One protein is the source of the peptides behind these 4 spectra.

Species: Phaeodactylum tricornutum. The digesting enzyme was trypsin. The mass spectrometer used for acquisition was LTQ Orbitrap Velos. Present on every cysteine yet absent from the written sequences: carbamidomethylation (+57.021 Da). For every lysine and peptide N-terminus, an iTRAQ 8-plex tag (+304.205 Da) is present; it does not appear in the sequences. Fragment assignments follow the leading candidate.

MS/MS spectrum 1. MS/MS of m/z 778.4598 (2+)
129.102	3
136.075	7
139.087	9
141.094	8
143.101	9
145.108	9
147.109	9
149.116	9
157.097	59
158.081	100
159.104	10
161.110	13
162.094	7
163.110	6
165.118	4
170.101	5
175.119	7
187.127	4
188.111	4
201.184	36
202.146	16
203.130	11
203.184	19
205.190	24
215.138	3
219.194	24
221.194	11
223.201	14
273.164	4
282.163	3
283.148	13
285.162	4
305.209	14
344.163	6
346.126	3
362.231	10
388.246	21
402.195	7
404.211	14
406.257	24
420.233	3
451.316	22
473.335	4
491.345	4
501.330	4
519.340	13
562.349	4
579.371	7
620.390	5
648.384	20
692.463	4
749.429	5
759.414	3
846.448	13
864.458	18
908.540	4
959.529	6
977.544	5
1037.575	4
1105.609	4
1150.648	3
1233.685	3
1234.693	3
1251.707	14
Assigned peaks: 451.316 is y1 +K; 579.371 is y2 +Q; 692.463 is y3 +L; 908.540 is y5 +ES; 1037.575 is y6 +E; 1150.648 is y7 +L; 406.257 is b1 +T; 519.340 is b2 +L; 648.384 is b3 +E; 864.458 is b5 +ES; 977.544 is b6 +L; 1105.609 is b7 +Q; 562.349 is y2-NH3; 501.330 is b2-H2O; 759.414 is b4-H2O; 846.448 is b5-H2O; 959.529 is b6-H2O; 491.345 is a2; 620.390 is a3; 346.126 is internal EES; 305.209 is cleaved tag
Top candidate: TLEESLQK (firm, 99%)

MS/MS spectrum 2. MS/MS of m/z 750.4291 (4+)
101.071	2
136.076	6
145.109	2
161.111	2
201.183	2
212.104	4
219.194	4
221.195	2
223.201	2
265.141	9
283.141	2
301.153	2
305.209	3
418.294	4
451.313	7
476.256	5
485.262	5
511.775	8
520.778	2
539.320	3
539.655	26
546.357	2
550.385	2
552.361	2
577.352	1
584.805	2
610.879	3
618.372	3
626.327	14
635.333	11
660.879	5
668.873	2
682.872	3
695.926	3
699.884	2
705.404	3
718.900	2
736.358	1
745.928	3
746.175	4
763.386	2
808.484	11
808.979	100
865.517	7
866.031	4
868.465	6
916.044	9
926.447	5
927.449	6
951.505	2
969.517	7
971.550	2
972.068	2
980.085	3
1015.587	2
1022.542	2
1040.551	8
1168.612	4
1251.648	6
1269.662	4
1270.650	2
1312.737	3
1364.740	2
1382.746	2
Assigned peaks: 451.313 is y1 +K; 546.357 is y4++ +HAK; 610.879 is y5++ +E; 695.926 is y7++ +AV; 808.979 is y9++ +PE; 539.655 is y9+++; 865.517 is y10++ +I; 577.352 is y10+++; 916.044 is y11++ +T; 980.085 is y12++ +Q; 1015.587 is y13++ +A; 418.294 is b1 +I; 618.372 is b3 +AE; 705.404 is b4 +S; 868.465 is b5 +Y; 969.517 is b6 +T; 1040.551 is b7 +A; 1168.612 is b8 +Q; 1269.662 is b9 +T; 1382.746 is b10 +I; 971.550 is y12-NH3++; 951.505 is b6-H2O; 1022.542 is b7-H2O; 1251.648 is b9-H2O; 1364.740 is b10-H2O; 745.928 is precursor-H2O++++; 746.175 is precursor-NH3++++; 101.071 is imm(Q); 136.076 is imm(Y); 305.209 is cleaved tag
Top candidate: IAESYTAQTIPEAVEHAKK (firm, 99%)

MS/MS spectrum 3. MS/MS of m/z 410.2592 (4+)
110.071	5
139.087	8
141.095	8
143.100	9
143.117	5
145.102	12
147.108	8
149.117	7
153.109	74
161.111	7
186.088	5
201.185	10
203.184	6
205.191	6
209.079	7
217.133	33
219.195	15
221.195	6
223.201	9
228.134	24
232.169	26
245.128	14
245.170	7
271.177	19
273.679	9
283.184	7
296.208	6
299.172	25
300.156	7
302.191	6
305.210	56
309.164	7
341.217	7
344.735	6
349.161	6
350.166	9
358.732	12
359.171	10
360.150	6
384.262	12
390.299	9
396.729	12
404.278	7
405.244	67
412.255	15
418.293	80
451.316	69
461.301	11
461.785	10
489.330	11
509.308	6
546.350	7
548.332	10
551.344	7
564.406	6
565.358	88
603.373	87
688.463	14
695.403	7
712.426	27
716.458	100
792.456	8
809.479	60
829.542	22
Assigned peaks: 451.316 is y1 +K; 565.358 is y2 +N; 283.184 is y2++; 712.426 is y3 +F; 809.479 is y4 +P; 405.244 is y4++; 461.785 is y5++ +L; 418.293 is b1 +I; 489.330 is b2 +A; 546.350 is b3 +G; 603.373 is b4 +G; 716.458 is b5 +I; 829.542 is b6 +L; 548.332 is y2-NH3; 695.403 is y3-NH3; 792.456 is y4-NH3; 396.729 is y4-NH3++; 390.299 is a1; 688.463 is a5; 186.088 is internal AGG; 217.133 is internal PF-CO; 228.134 is internal GGI; 245.128 is internal PF; 299.172 is internal AGGI; 341.217 is internal GGIL; 359.171 is internal PFN; 305.210 is cleaved tag
Top candidate: IAGGILPFNK (firm, 99%)

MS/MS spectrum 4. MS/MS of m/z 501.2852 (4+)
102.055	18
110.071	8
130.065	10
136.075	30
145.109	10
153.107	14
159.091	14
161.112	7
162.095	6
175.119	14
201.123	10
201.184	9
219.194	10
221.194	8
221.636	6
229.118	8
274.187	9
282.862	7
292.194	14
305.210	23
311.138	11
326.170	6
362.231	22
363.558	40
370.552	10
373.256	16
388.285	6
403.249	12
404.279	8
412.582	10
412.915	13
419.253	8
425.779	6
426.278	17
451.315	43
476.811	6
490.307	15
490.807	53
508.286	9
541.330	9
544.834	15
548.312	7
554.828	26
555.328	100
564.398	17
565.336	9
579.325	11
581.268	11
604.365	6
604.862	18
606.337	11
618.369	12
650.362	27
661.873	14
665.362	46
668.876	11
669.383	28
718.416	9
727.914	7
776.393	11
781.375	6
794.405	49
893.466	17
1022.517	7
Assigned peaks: 175.119 is y1 +R; 274.187 is y2 +V; 373.256 is y3 +V; 665.362 is y5 +YE; 794.405 is y6 +E; 893.466 is y7 +V; 1022.517 is y8 +E; 727.914 is y9++ +K; 362.231 is b1 +G; 548.312 is b2 +W; 490.807 is b3++ +K; 555.328 is b4++ +E; 604.862 is b5++ +V; 669.383 is b6++ +E; 776.393 is y6-H2O; 201.123 is internal EV-CO; 229.118 is internal EV; 102.055 is imm(E); 136.075 is imm(Y); 159.091 is imm(W); 305.210 is cleaved tag
Top candidate: GWKEVEYEVVR (firm, 99%)

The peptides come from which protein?
Carbamoyl phosphate synthase arginine-specific large chain (PHATRDRAFT_24195, B7GEG8).

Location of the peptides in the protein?
IAESYTAQTIPEAVEHAKK (515-533), GWKEVEYEVVR (582-592), TLEESLQK (758-765), IAGGILPFNK (886-895).

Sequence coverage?
That is 48 of 1463 residues, so 3%.